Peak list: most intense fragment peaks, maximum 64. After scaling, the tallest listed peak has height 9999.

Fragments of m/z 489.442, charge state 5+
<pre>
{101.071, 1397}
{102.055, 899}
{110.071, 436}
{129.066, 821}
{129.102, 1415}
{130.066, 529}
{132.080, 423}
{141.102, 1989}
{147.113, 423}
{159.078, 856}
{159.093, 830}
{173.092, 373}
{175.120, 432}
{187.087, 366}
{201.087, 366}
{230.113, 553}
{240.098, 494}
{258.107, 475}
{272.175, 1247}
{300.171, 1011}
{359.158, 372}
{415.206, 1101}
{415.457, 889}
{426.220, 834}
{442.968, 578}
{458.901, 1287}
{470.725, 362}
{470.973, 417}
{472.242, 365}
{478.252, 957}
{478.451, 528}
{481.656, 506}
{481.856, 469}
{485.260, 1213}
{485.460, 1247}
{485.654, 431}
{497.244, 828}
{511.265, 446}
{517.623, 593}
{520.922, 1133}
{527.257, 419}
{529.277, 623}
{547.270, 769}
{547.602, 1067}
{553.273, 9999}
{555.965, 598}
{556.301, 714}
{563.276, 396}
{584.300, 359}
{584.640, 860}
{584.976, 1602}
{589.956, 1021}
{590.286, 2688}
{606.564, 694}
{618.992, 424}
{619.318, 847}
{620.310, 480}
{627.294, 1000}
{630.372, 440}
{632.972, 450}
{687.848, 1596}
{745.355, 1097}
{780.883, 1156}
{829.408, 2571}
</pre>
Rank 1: LWTGAEQPADHLRYGQGHGHGR
Conf.: 99%
Could also be: none found
Mods: none
Chemical formula: C106H155N37O31
Explained intensity: 54%
Protein: Pre-heme d1 synthase (Amuc_0791, B2UQ90)
Residues: 7-28
Measured neutral mass: 2442.174 Da
Residues whose order the peaks leave open: L1-W2, T3-A5, E6-Q7, L12-G17, G19-G21
Peaks accounted for: {"y1 +R": 175.120, "y4 +GHG": 426.220, "y5 +H": 563.276, "y11^2": 619.318, "y12^2 +H": 687.848, "y12^3": 458.901, "y13^2 +D": 745.355, "y13^3": 497.244, "y14^2 +A": 780.883, "y14^3": 520.922, "y15^2 +P": 829.408, "y15^3": 553.273, "b2 +LW": 300.171, "b5 +TGA": 529.277, "b5-H2O": 511.265, "a2": 272.175, "internal-GA": 129.066, "internal-TG": 159.078, "internal-AE-CO": 173.092, "internal-AE": 201.087, "internal-TGA": 230.113, "internal-EQ-H2O": 240.098, "internal-EQ": 258.107, "internal-TGAE": 359.158, "Imm-Q": 101.071, "Imm-E": 102.055, "Imm-H": 110.071, "Imm-W": 159.093}

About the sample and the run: The sample was obtained from Akkermansia muciniphila ATCC BAA-835. Conditions of this sample: strain: MucT (ATCC BAA-835); material: cells; medium: basal medium; treatment: vehicle control; time: 12 h. Peptides were produced with trypsin as the protease. Instrument and fragmentation method: Orbitrap Exploris 480, HCD.